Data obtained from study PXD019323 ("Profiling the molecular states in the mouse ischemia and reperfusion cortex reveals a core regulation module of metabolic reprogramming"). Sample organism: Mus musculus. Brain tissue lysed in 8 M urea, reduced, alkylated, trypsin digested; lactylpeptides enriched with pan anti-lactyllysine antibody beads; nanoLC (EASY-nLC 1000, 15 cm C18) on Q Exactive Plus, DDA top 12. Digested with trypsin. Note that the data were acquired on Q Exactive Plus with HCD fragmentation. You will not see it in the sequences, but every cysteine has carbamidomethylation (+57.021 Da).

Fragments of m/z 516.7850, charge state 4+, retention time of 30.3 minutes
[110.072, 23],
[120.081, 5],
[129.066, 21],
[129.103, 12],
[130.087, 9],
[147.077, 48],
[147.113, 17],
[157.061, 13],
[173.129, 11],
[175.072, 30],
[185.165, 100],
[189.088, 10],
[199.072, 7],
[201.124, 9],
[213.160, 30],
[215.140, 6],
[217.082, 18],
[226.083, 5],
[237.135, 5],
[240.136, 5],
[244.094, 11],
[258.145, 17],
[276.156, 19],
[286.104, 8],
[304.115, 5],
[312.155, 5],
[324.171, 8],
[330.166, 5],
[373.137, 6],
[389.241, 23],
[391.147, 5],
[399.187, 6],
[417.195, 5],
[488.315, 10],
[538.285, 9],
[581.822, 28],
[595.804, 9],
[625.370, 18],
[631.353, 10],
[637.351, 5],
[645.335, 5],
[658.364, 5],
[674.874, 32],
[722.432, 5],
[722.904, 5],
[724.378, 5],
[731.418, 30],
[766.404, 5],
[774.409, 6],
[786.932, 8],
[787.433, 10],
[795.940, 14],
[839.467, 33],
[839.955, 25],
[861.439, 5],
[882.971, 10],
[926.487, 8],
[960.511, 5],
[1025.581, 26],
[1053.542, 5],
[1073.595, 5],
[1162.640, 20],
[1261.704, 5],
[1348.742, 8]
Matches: {"VLSSSEISVHWK(+86.04)HVLEK": "probable"}
PTMs: hydroxyisobutyrylation on K12; Chemical formula: C94H150N24O28; Theoretical neutral mass: 2063.1051 Da; Error: +2.8 ppm; Share of listed intensity explained: 75%; Bond coverage: 12 of 16; Observed mass: 2063.111 Da
Peak identities: a2 = 185.165 | internal SS-CO = 147.077 | y10++ = 674.874 | y11++ = 731.418 | internal SS = 175.072 | b2 = 213.160 | y8++ = 581.822 | y7 = 1025.581 | imm H = 110.072 | y3 = 389.241 | y8 = 1162.640 | y2 = 276.156 | internal SE = 217.082 | y5 = 625.370 | y2-H2O = 258.145 | y1 = 147.113 | y12++ = 795.940 | internal SS-H2O = 157.061 | y1-H2O = 129.103 | internal LS-CO = 173.129 | y9++ = 631.353 | internal SE-CO = 189.088 | y14++ = 882.971 | y12-H2O++ M+1 = 787.433 | internal LS = 201.124 | y1-NH3 = 130.087 | y12-H2O++ = 786.932 | y15++ = 926.487 | y10 = 1348.742 | internal SSE-H2O = 286.104 | internal SE-H2O = 199.072 | internal VH = 237.135 | internal SSE = 304.115 | internal SEI-H2O = 312.155 | internal VHWK(+86.04) = 637.351 | internal SEI = 330.166 | y11-NH3++ = 722.904 | internal SSSE = 391.147 | y9 = 1261.704